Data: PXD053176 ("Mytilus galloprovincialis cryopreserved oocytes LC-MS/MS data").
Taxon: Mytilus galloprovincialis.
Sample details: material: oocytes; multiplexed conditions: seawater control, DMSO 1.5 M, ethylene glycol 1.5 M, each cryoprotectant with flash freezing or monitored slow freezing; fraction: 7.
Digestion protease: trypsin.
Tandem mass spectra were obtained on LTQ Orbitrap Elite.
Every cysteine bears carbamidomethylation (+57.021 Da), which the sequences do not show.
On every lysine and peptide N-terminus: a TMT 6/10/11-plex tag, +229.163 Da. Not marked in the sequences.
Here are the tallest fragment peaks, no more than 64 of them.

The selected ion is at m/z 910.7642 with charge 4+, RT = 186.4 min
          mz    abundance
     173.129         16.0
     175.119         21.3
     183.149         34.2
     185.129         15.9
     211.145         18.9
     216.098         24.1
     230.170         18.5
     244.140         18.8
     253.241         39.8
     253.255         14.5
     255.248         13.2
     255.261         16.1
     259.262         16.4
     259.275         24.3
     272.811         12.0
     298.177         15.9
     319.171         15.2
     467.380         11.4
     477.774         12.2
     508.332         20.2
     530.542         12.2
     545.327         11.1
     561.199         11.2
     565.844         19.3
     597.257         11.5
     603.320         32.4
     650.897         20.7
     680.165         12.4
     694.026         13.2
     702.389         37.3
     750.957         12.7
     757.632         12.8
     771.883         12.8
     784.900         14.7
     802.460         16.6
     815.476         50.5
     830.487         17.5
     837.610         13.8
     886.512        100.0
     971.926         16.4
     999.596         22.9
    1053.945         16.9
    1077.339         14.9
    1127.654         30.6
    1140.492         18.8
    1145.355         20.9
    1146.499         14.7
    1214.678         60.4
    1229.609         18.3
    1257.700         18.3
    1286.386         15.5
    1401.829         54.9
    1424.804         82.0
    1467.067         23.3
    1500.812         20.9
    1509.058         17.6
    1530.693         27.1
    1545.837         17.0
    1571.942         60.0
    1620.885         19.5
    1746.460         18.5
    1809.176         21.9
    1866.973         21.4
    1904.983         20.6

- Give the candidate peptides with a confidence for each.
  * VTKLDN[+0.9840]GLTVASLENNSPISQIALVVNAGSR (98%)

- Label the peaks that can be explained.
  y1 (175.12) | y3 (319.17) | y6 (603.32) | y7 (702.39) | y8 (815.48) | y9 (886.51) | y10 (999.60) | y11 (1127.65) | y12 (1214.68) | b5++ (508.33) | b6++ (565.84) | b8++ (650.90) | b9 (1401.83) | b10++ (750.96) | b11 (1571.94) | y2-H2O (244.14) | int PI-CO (183.15) | int IA (185.13) | int PI (211.15) | int SQ (216.10) | int SPI (298.18) | cleaved tag (230.17)

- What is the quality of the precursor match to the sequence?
  Theory gives m/z 910.7635; the error is then +0.8 ppm.

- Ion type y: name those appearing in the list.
  y1, y3, y6, y7, y8, y9, y10, y11 and y12.

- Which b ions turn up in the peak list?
  b5, b6, b8, b9, b10 and b11.